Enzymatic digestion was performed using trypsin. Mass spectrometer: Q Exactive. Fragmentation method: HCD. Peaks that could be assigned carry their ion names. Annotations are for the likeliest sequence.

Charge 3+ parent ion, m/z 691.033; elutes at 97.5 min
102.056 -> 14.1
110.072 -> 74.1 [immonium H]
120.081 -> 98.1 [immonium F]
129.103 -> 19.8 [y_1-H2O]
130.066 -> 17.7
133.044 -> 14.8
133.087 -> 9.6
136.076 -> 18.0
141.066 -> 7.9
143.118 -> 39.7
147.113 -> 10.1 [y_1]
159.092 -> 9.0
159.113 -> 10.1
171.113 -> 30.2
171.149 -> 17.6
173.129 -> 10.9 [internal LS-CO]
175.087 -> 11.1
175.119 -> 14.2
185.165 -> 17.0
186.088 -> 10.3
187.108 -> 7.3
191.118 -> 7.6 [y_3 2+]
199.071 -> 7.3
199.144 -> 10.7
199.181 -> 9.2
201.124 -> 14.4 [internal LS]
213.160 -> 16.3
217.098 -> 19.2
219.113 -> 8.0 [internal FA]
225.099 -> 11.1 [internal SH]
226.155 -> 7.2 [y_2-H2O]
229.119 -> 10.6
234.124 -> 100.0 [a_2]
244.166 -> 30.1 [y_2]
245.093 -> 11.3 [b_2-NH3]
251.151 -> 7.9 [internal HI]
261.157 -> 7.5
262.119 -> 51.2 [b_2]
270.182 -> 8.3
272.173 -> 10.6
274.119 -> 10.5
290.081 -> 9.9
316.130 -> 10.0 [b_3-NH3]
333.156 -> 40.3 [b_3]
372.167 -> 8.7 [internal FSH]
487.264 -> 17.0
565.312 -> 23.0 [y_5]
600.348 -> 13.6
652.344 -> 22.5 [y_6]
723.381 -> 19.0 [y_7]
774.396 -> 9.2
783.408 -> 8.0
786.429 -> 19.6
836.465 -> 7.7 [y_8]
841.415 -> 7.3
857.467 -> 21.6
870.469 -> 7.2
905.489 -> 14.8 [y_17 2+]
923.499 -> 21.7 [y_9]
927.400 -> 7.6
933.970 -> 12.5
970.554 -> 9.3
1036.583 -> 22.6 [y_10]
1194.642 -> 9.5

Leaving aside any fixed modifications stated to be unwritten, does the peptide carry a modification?
Negative.

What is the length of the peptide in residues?
Residues: 19.

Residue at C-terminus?
K, lysine.

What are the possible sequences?
NFAAFFSHILSLASPSHPK
Confidence: high

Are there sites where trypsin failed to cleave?
Zero missed sites.